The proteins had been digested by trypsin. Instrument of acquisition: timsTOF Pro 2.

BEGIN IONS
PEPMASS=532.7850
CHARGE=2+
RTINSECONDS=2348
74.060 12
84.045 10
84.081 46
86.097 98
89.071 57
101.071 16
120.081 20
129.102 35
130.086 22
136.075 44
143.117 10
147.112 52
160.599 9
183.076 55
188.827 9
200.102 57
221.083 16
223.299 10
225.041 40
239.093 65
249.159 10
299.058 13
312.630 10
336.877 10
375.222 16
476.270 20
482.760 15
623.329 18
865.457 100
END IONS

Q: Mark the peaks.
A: 147.112 y1 +K; 375.222 y3 +VE; 476.270 y4 +T; 623.329 y5 +F; 865.457 y7 +EL; 200.102 b2 +AQ; 129.102 y1-H2O; 130.086 y1-NH3; 183.076 b2-NH3; 74.060 imm T; 84.045 imm E-H2O; 84.081 imm K-NH3; 86.097 imm L/I; 101.071 imm Q; 120.081 imm F

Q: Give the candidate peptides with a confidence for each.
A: AQELFTVEK
Est. probability: 99%